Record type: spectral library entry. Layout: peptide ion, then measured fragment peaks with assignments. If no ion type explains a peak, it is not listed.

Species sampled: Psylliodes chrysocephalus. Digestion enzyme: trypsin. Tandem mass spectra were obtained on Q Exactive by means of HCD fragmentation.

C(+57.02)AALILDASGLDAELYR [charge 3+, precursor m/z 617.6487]
136.0757 8 Y immonium
141.0654 5 internal-AS-H2O
143.1181 11 internal-GL-CO
159.0765 10 internal-AS
171.1128 6 internal-GL
175.1193 16 y_1
187.0716 8 internal-DA
201.1233 7 internal-LD-CO
204.0802 15 a_2
229.1186 27 internal-LD
232.0758 11 b_2
286.1388 7 internal-GLD
303.1119 49 b_3
316.1122 6 internal-DAE
321.1547 5 y_2-NH3
338.1822 18 y_2
369.2477 5 internal-AALI
373.1707 5 internal-SGLD
388.2027 7 a_4
416.1962 49 b_4
451.2667 26 y_3
501.2844 11 a_5
529.2802 52 b_5
580.3085 27 y_4
642.3657 13 b_6
651.3461 58 y_5
757.3924 22 b_7
766.3730 100 y_6
828.4208 4 b_8
879.4554 21 y_7
936.4782 46 y_8
1023.5118 27 y_9
1094.5432 5 y_10
1209.5674 7 y_11
Chance of being right: 0.99

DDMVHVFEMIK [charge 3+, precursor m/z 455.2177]
102.0552 6 E immonium
104.0531 15 M immonium
110.0717 14 H immonium
120.0809 68 F immonium
129.1024 13 y_1-H2O
130.0864 11 y_1-NH3
147.1129 20 y_1
203.0662 19 a_2
209.1398 6 internal-VH-CO
231.0614 9 b_2
237.1347 14 internal-VH
260.1956 8 y_2
277.1182 4 internal-FE
368.1744 7 internal-MVH
391.2342 7 y_3
449.2106 100 p-H2O+++
452.2408 30 y_7++
501.7745 11 y_8++
520.2775 5 y_4
567.3007 6 y_9++
624.8067 4 y_10++
667.3469 13 y_5
766.4156 12 y_6
903.4782 6 y_7
Chance of being right: 0.99

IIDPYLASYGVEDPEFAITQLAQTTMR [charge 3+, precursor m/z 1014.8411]
227.1030 19 internal-PE
230.1138 11 internal-TQ
245.0774 9 internal-ED
261.1234 8 internal-PY
306.1588 12 y_2
342.1327 6 internal-EDP
342.2052 10 b_3
374.1696 7 internal-PEF
376.1530 6 internal-DPY
407.2066 18 y_3
445.2475 9 internal-PYLA
489.2388 7 internal-IDPY
508.2555 32 y_4
602.3204 16 b_5
636.3133 37 y_5
707.3509 85 y_6
715.4045 27 b_6
786.4406 39 b_7
820.4357 47 y_7
873.4795 13 b_8
931.4749 6 y_8-NH3
948.4998 41 y_8
1018.5262 7 b_9-H2O
1032.5157 8 y_9-NH3
1049.5415 100 y_9
1162.6271 37 y_10
1192.6251 9 b_11
1233.6620 26 y_11
1380.7261 11 y_12
1436.6903 15 b_13
1606.8311 13 y_14
1662.7932 10 b_15
Chance of being right: 0.99